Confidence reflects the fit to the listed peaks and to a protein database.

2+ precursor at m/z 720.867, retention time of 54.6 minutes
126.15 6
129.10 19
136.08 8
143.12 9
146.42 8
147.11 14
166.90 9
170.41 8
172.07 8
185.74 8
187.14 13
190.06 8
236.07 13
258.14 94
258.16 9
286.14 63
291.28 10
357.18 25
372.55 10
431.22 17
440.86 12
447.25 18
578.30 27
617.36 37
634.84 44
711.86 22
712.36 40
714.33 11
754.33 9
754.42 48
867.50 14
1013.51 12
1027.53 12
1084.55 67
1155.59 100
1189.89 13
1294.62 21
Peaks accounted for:
1155.59	y11
258.14	a2
1084.55	y10
286.14	b2
754.42	y7
634.84	y12²⁺
712.36	precursor-NH3²⁺
617.36	y6
578.30	y11²⁺
357.18	b3
711.86	precursor-H2O²⁺
1294.62	b12
129.10	y1-H2O
447.25	y4
147.11	y1
867.50	y8
1027.53	y9
Sequence: D(cam)LAGC(cam)IHGLSNVK, tentative; alternatively (cam)-DLAGC(cam)IHGLSNVK, doubtful
Protein: Isocitrate dehydrogenase [NADP], mitochondrial (IDH2, P48735); Species: Homo sapiens; Precursor neutral mass: 1439.719 Da

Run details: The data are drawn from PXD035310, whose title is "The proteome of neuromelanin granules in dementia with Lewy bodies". Taxonomy: Homo sapiens. Digest: trypsin. Which instrument and fragmentation? Orbitrap Fusion Lumos and HCD.